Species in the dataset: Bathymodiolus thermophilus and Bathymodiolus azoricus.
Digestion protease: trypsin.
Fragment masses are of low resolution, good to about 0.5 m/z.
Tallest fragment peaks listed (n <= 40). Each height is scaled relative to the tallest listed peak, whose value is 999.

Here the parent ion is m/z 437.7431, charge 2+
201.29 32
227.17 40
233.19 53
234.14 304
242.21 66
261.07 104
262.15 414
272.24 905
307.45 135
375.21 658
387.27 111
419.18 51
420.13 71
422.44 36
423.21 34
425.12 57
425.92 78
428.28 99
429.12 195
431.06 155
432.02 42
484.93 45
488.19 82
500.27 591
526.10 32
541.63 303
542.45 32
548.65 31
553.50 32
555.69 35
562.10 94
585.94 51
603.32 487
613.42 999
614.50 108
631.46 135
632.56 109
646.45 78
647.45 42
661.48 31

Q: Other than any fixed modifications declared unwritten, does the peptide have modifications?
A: No, nothing to report.

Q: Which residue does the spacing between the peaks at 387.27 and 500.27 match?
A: For a gap of 113.00, the match is leucine or isoleucine (L/I), with residue mass 113.08.

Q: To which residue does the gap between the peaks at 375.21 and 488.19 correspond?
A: The spacing of 112.98 matches leucine or isoleucine (L/I), whose residue mass is 113.08.

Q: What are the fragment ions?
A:
- 272.24: y2 +PR
- 387.27: y3 +D
- 500.27: y4 +I
- 613.42: y5 +I
- 307.45: y5^2
- 262.15: b2 +NF
- 375.21: b3 +I
- 488.19: b4 +I
- 603.32: b5 +D
- 234.14: a2
- 614.50: y5+i

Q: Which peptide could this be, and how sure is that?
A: NFIIDPR
Probability: 0.90

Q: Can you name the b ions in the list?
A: b2, b3, b4 and b5.

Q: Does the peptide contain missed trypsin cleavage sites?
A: No missed sites.

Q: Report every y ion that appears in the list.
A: y2, y3, y4 and y5.

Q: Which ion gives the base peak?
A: At m/z 613.42 the ion is y5, which denotes the last 5 residues (IIDPR), charge 1+.